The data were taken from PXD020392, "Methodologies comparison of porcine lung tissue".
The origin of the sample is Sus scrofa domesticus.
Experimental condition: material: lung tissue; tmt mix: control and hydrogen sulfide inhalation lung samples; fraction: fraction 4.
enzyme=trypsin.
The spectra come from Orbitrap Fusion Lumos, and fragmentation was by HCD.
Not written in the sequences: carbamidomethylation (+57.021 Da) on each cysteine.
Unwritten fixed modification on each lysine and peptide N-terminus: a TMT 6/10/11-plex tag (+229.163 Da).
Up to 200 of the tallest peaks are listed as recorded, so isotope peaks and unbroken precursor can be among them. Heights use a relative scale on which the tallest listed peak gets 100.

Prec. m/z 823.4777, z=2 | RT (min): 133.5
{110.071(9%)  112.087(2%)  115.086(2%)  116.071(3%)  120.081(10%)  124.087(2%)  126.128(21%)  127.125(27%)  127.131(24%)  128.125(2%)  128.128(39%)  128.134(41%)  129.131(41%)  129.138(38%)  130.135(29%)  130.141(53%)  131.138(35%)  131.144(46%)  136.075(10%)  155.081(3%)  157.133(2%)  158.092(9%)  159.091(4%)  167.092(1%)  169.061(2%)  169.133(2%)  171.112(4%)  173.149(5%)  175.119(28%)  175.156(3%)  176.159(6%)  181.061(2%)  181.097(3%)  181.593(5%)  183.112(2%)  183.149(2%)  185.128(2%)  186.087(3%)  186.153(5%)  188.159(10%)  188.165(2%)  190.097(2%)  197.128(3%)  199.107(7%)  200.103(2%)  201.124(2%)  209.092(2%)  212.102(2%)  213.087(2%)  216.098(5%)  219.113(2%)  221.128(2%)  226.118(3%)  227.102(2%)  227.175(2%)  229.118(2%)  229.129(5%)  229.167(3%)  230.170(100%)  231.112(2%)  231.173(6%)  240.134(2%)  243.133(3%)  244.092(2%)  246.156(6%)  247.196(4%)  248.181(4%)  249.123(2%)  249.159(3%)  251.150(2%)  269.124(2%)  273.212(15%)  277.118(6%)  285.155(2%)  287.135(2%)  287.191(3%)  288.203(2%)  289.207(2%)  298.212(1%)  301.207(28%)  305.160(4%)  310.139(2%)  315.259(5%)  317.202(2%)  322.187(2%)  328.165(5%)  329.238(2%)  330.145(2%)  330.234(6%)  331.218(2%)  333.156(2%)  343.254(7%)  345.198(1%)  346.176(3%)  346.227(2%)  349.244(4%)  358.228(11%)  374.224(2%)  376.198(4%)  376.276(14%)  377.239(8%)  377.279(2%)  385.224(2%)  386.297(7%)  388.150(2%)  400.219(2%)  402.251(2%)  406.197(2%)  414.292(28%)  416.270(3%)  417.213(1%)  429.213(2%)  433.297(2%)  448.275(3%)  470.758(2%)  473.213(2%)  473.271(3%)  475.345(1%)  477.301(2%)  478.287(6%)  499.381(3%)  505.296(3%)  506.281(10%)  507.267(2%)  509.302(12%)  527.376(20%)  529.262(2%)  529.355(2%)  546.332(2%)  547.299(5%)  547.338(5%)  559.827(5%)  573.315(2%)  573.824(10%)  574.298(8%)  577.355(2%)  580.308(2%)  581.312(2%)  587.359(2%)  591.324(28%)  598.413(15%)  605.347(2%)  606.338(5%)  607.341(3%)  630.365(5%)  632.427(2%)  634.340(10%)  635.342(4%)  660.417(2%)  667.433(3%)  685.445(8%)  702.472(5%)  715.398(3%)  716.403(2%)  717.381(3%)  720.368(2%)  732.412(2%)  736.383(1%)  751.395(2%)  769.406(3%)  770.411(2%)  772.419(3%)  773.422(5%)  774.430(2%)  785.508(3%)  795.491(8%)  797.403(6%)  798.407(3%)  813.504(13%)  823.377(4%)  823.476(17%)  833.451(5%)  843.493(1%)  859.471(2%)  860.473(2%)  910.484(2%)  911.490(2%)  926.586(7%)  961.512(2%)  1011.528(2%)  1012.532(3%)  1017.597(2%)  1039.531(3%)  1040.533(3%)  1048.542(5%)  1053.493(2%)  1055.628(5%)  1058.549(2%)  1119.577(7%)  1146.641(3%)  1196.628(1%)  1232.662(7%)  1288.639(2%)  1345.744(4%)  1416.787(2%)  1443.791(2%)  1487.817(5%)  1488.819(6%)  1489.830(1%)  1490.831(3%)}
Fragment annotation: 175.119: y1, 246.156: y2, 591.324: y5, 720.368: y6, 833.451: y7, 961.512: y8, 1048.542: y9, 1119.577: y10, 1232.662: y11, 1345.744: y12, 301.207: b1, 414.292: b2, 527.376: b3, 598.413: b4, 685.445: b5, 813.504: b6, 926.586: b7, 1055.628: b8, 158.092: y1-NH3, 229.129: y2-NH3, 376.198: y3-NH3, 573.315: y5-H2O, 574.298: y5-NH3, 667.433: b5-H2O, 795.491: b6-H2O, 273.212: a1, 386.297: a2, 499.381: a3, 785.508: a6, 823.476: precursor 2+, 269.124: int ASQ-H2O, 287.135: int ASQ, 298.212: int LLA, 328.165: int PTF-H2O, 346.176: int PTF, 400.219: int LASQ, 417.213: int PTFA, 112.087: Imm-R-NH3, 120.081: Imm-F, 230.170: intact tag, 126.128: reporter ion, 127.125: reporter ion, 127.131: reporter ion, 128.125: reporter ion, 128.128: reporter ion, 128.134: reporter ion, 129.131: reporter ion, 129.138: reporter ion, 130.135: reporter ion, 130.141: reporter ion, 131.138: reporter ion, 131.144: reporter ion, 231.173: intact tag M+1
Assignment: ALLASQLEPTFAR
How sure: 0.99
Alternative assignments: none
PTMs: only the fixed ones; Elemental formula: C72[13C]4H125N18[15N]O21; Precursor mass error: +0.4 ppm; Residues whose order the peaks leave open: P9-F11
Probably mixed in: QFEYIEVGQFR, 2+, precursor 822.93. Ions: 322.187: y2, 505.296: b2, 507.267: y4, 606.338: y5, 634.340: b3, 797.403: b4, 910.484: b5, 1011.528: y8, 1039.531: b6